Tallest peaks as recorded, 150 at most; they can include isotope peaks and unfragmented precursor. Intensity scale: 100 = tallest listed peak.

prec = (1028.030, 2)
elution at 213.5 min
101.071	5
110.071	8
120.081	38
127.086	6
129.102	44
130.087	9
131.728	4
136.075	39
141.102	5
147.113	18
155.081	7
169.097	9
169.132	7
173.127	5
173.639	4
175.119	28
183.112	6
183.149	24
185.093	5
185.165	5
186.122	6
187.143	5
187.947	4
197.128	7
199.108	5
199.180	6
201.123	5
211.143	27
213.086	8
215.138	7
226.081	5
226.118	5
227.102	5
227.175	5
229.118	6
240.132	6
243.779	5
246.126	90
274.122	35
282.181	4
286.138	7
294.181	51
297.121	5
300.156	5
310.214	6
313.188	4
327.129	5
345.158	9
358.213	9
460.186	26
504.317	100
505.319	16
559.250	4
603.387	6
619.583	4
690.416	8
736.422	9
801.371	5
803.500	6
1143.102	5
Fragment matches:
- 147.113: y1
- 294.181: y2
- 504.317: y4
- 603.387: y5
- 690.416: y6
- 803.500: y7
- 274.122: b2
- 345.158: b3
- 460.186: b4
- 129.102: y1-H2O
- 130.087: y1-NH3
- 246.126: a2
- 169.132: VP-CO internal
- 173.127: SI-CO internal
- 183.112: SI-H2O internal
- 183.149: PI-CO internal
- 197.128: VP internal
- 201.123: SI internal
- 211.143: PI internal
- 229.118: DL internal
- 286.138: VAD internal
- 300.156: ADL internal
- 310.214: VPI internal
- 358.213: PIF internal
- 120.081: immonium F
- 136.075: immonium Y
- 505.319: y4 isotope
Match: (+43.01)-MVADLVENSYSISVPIFK [confident]
Mods: carbamylation on the N-terminus; Calculated monoisotopic mass: 2054.0394 Da; Explained intensity: 75%; Backbone bonds with an ion: 9 of 17; Protein's organism: Homo sapiens; Precursor neutral mass: 2054.045 Da

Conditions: The origin of the sample is Homo sapiens. Systematic proteome study of primary human endothelial cells and fibroblasts activated with interleukin 1-beta, fractionated into secreted, cytoplasmic and nuclear proteins to define cell type-specific inflammatory signatures. This dataset holds the nuclear protein fraction of stimulated endothelial cells (HUVEC). Cleavage enzyme: trypsin. Fragmentation method: HCD.